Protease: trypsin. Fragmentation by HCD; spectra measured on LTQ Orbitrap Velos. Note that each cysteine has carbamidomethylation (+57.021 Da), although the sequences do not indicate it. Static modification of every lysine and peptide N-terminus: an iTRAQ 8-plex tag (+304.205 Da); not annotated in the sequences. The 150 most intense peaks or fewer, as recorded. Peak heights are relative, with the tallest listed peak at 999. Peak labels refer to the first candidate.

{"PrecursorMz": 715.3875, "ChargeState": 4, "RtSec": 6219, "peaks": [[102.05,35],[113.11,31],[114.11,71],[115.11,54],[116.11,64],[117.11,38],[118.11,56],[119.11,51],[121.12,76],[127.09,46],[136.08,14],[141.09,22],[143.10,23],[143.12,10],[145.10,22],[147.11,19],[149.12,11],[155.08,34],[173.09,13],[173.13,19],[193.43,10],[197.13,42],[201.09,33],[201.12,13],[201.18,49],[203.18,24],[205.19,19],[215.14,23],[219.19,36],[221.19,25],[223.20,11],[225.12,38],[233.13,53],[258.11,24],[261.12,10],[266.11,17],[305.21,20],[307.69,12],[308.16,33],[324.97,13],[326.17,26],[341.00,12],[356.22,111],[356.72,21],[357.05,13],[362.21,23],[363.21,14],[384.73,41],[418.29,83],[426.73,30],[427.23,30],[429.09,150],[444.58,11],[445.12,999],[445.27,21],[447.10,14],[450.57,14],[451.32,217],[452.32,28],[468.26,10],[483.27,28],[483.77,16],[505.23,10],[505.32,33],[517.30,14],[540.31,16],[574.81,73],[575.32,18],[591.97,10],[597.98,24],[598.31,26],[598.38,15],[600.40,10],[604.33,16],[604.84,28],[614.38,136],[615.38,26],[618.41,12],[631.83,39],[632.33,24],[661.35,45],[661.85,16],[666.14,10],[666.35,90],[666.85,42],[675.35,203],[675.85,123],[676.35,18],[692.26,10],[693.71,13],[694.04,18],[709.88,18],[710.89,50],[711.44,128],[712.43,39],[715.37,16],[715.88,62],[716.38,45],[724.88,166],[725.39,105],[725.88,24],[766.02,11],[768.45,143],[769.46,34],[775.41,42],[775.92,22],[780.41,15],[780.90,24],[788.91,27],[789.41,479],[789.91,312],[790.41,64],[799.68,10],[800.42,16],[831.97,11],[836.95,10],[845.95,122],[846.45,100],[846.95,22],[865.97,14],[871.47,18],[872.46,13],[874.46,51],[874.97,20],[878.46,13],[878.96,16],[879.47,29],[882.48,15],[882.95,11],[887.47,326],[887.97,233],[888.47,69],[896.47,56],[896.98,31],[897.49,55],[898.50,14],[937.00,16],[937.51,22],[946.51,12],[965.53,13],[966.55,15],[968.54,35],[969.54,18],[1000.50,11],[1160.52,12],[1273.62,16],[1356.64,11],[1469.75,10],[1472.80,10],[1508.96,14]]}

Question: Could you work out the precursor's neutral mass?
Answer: M = (m/z − 1.00728) × 4 = 2857.521 Da.

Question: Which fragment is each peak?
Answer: immonium E = 102.05; tag reporter = 113.11; tag reporter = 114.11; tag reporter = 115.11; tag reporter = 116.11; tag reporter = 117.11; tag reporter = 118.11; tag reporter = 119.11; tag reporter = 121.12; internal GP-CO = 127.09; immonium Y = 136.08; internal GP = 155.08; internal AE-CO = 173.09; internal SI-CO = 173.13; internal LT-H2O = 197.13; internal AE = 201.09; internal SI = 201.12; internal LT = 215.14; internal PY-CO = 233.13; internal AEG = 258.11; internal PY = 261.12; tag ion = 305.21; y2(2+) = 307.69; y3(2+) = 356.22; y3(2+) M+1 = 356.72; y4(2+) = 384.73; b1 = 418.29; y1 = 451.32; y1 M+1 = 452.32; b2 = 505.32; b7(2+) = 517.30; b8(2+) = 574.81; b8(2+) M+1 = 575.32; b3-H2O = 600.40; y2 = 614.38; y2 M+1 = 615.38; b3 = 618.41; b9(2+) = 631.83; b9(2+) M+1 = 632.33; b10-H2O(2+) = 666.35; b10-H2O(2+) M+1 = 666.85; b10(2+) = 675.35; b10(2+) M+1 = 675.85; b10(2+) M+2 = 676.35; prec-H2O(4+) = 710.89; y3 = 711.44; y3 M+1 = 712.43; b11(2+) = 724.88; b11(2+) M+1 = 725.39; b11(2+) M+2 = 725.88; y4 = 768.45; y4 M+1 = 769.46; b12-H2O(2+) = 780.41; b12-NH3(2+) = 780.90; b12(2+) = 789.41; b12(2+) M+1 = 789.91; b12(2+) M+2 = 790.41; b13-H2O(2+) = 836.95; b13(2+) = 845.95; b13(2+) M+1 = 846.45; b13(2+) M+2 = 846.95; y5-H2O = 879.47; b14-H2O(2+) = 887.47; b14-H2O(2+) M+1 = 887.97; b14-H2O(2+) M+2 = 888.47; b14(2+) = 896.47; b14(2+) M+1 = 896.98; y5 = 897.49; y5 M+1 = 898.50; b15-H2O(2+) = 937.00; b15-H2O(2+) M+1 = 937.51; y6 = 968.54; y6 M+1 = 969.54

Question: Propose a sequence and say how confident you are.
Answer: LSISGRDDNSVELTVAEGPYK - 0.99

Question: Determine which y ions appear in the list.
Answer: y1, y2, y3, y4, y5 and y6.

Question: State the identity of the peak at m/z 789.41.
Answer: That's b12(2+) at m/z 789.41, in other words the first 12 residues (LSISGRDDNSVE), charge 2+.

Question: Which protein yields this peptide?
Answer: Glucosidase II alpha subunit (Ganab, D3ZAN3, Rattus norvegicus), residues 128 to 148.

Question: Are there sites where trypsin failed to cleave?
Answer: No cut occurred after R6, so the count is 1.